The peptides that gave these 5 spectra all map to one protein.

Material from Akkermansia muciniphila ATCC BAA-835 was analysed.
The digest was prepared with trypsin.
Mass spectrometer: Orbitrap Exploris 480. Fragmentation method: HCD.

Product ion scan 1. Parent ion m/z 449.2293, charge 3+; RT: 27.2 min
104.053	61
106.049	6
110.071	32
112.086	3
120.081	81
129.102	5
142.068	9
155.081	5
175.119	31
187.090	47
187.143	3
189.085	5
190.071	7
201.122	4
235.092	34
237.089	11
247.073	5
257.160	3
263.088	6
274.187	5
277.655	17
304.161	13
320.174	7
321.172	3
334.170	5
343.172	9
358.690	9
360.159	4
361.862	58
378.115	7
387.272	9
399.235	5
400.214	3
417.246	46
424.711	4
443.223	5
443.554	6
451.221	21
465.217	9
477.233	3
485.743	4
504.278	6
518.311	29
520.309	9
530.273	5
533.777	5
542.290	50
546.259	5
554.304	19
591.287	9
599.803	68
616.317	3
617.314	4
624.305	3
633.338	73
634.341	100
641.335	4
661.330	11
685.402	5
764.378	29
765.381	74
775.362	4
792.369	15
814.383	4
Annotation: y1 = 175.119; y2 = 304.161; y3 = 417.246; y4 = 554.304; y4++ = 277.655; y5++ = 343.172; y6 = 814.383; y7++ = 485.743; y8++ = 542.290; y8+++ = 361.862; y9++ = 599.803; b5 = 661.330; b6 = 792.369; b7++ = 465.217; y3-H2O = 399.235; y3-NH3 = 400.214; y5-H2O++ = 334.170; y7-NH3++ = 477.233; y8-NH3++ = 533.777; y9-NH3++ = 591.287; precursor-H2O+++ = 443.223; precursor-NH3+++ = 443.554; LREM internal = 530.273; M immonium = 104.053; H immonium = 110.071; R-NH3 immonium = 112.086; F immonium = 120.081
Assignment: FDLREMHLER - near certain
Probable co-eluting peptide: MMDMLVR/2 at m/z 448.21, with b2 = 263.088; y2 = 274.187; b3 = 378.115; y3 = 387.272; y4 = 518.311; y5 = 633.338; y6 = 764.378

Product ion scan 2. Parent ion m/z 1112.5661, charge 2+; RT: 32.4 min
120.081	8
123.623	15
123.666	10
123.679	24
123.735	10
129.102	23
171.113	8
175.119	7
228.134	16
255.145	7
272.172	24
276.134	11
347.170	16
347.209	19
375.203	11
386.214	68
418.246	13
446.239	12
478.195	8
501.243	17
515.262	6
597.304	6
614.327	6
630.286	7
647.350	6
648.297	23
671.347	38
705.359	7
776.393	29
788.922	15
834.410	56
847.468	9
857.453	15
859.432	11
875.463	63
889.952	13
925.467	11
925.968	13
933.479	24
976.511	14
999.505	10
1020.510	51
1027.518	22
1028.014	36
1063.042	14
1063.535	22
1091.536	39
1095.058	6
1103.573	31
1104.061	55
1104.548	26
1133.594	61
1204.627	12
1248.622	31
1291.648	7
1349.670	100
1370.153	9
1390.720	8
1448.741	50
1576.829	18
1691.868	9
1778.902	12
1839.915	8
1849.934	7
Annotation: y1 = 175.119; y2 = 272.172; y3 = 386.214; y4 = 501.243; y5 = 614.327; y6 = 671.347; y7 = 834.410; y8 = 933.479; y9 = 1020.510; y10 = 1133.594; y11 = 1248.622; y12 = 1349.670; y13 = 1448.741; y14 = 1576.829; y14++ = 788.922; y15 = 1691.868; y16 = 1778.902; y16++ = 889.952; y17 = 1849.934; y17++ = 925.467; y19++ = 1027.518; y20++ = 1063.042; b2 = 171.113; b3 = 228.134; b4 = 375.203; b5 = 446.239; b7 = 648.297; b8 = 776.393; b9 = 875.463; b10 = 976.511; b11 = 1091.536; b12 = 1204.627; b13 = 1291.648; b14 = 1390.720; y2-NH3 = 255.145; y5-NH3 = 597.304; b6-H2O = 515.262; b7-H2O = 630.286; b9-H2O = 857.453; a4 = 347.209; a5 = 418.246; a9 = 847.468; precursor-NH3++ = 1104.061; AGF internal = 276.134; AGFA internal = 347.170; F immonium = 120.081; y17++ M+1 = 925.968; y19++ M+1 = 1028.014
Assignment: VAGFASDKVTDLSVYGLDNPR - near certain

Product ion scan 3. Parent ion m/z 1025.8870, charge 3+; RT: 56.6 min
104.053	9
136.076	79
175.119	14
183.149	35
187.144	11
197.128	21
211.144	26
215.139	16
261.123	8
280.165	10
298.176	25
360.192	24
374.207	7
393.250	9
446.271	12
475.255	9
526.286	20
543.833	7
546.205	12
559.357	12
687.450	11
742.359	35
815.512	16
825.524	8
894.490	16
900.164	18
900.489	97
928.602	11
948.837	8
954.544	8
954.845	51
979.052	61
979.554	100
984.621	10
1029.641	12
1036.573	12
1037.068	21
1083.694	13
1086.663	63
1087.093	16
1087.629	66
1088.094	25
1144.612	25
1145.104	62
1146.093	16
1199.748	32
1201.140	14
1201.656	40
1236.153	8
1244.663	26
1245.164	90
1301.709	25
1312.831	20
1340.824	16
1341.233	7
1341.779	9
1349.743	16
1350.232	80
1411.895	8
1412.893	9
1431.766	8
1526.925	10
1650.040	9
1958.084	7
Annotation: y1 = 175.119; y4 = 446.271; y5 = 559.357; y6 = 687.450; y7 = 815.512; y8 = 928.602; y9 = 1029.641; y10 = 1086.663; y10++ = 543.833; y11 = 1199.748; y12 = 1312.831; y13 = 1411.895; y14 = 1526.925; y18++ = 979.052; y19++ = 1036.573; y20++ = 1087.093; y21++ = 1144.612; y22++ = 1201.140; y23++ = 1244.663; y25++ = 1349.743; b2 = 215.139; b4 = 475.255; y23-NH3++ = 1236.153; b2-H2O = 197.128; b3-H2O = 360.192; a2 = 187.144; PLS-H2O internal = 280.165; PLS internal = 298.176; YPL internal = 374.207; PLSLD internal = 526.286; PAMMD internal = 546.205; M immonium = 104.053; Y immonium = 136.076; y18++ M+1 = 979.554; y19++ M+1 = 1037.068; y21++ M+1 = 1145.104; y13 M+1 = 1412.893
Assignment: ITYPLSLDTDPAMMDVLLGTLQKLTAVR - near certain
Probable co-eluting peptide: AMSLPVIGSIVGTVGGVLLIR/2 at m/z 1026.61, with y10 = 984.621; y11 = 1083.694; y14 = 1340.824; y17 = 1650.040

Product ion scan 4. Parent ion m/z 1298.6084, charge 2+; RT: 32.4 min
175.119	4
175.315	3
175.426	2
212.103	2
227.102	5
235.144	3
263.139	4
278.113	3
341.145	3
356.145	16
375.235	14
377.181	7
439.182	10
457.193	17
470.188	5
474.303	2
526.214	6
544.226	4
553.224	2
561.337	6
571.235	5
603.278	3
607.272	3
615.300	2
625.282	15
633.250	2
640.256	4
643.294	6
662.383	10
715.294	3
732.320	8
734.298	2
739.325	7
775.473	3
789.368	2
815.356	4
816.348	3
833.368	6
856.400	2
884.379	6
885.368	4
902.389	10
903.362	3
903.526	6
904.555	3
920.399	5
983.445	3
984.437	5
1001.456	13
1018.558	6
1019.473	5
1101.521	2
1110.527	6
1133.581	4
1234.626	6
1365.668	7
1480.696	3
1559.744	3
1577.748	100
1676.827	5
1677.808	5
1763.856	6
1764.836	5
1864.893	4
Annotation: y1 = 175.119; y3 = 375.235; y4 = 474.303; y5 = 561.337; y6 = 662.383; y7 = 775.473; y8 = 903.526; y9 = 1018.558; y10 = 1133.581; y11 = 1234.626; y12 = 1365.668; y13 = 1480.696; y14 = 1577.748; y15 = 1676.827; y16 = 1763.856; y17 = 1864.893; y20++ = 1110.527; b2 = 263.139; b3 = 377.181; b5 = 603.278; b6 = 732.320; b7 = 833.368; b8 = 920.399; b9 = 1019.473; y14-H2O = 1559.744; y20-H2O++ = 1101.521; b6-NH3 = 715.294; b7-H2O = 815.356; b7-NH3 = 816.348; b8-H2O = 902.389; b9-H2O = 1001.456; a2 = 235.144; NP internal = 212.103; PE internal = 227.102; YN internal = 278.113; NPE internal = 341.145; PEE internal = 356.145; PEET internal = 457.193; NPEE internal = 470.188; PEETS internal = 544.226; PEETSV internal = 643.294
Assignment: VYNPEETSVPDMTDDQITSVSIR - near certain

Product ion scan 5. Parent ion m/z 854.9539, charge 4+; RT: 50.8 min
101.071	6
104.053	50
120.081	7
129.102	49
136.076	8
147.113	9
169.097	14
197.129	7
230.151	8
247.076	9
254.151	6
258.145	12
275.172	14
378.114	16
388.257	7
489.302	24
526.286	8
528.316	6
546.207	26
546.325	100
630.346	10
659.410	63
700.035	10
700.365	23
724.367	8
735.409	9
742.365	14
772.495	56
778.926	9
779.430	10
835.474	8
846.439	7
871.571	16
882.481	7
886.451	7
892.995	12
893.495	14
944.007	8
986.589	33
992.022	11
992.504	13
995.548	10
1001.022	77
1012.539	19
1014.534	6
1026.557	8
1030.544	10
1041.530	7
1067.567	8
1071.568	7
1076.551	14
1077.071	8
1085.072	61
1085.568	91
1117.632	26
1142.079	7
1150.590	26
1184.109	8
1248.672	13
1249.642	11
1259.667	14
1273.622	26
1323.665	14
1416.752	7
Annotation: y1 = 147.113; y2 = 275.172; y3 = 388.257; y4 = 489.302; y5 = 546.325; y6 = 659.410; y7 = 772.495; y8 = 871.571; y9 = 986.589; y10 = 1117.632; y11 = 1248.672; y13 = 1416.752; b2 = 230.151; b8 = 882.481; b11 = 1259.667; b11++ = 630.346; b13++ = 735.409; b14++ = 778.926; b15++ = 835.474; b16++ = 892.995; b18++ = 1001.022; b19+++ = 700.035; b20++ = 1085.072; b21++ = 1150.590; b23++ = 1273.622; y1-H2O = 129.102; y2-NH3 = 258.145; y5-H2O = 528.316; y13-NH3++ = 700.365; b18-H2O++ = 992.022; b18-NH3++ = 992.504; b20-NH3++ = 1076.551; b21-NH3++ = 1142.079; PA internal = 169.097; MD internal = 247.076; MMD internal = 378.114; PLSLD internal = 526.286; PAMMD internal = 546.207; Q immonium = 101.071; M immonium = 104.053; Y immonium = 136.076; b14++ M+1 = 779.430; b16++ M+1 = 893.495; b20++ M+1 = 1085.568
Assignment: KTPGSPWKITYPLSLDTDPAMMDVLLGTLQK - near certain

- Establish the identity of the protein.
  DUF4340 domain-containing protein (Amuc_0006, B2UL64).

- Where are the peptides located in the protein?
  KTPGSPWKITYPLSLDTDPAMMDVLLGTLQK (231-261), ITYPLSLDTDPAMMDVLLGTLQKLTAVR (239-266), VYNPEETSVPDMTDDQITSVSIR (267-289), VAGFASDKVTDLSVYGLDNPR (435-455), FDLREMHLER (525-534).

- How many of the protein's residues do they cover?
  Coverage by residue: 90 of 684 (13%).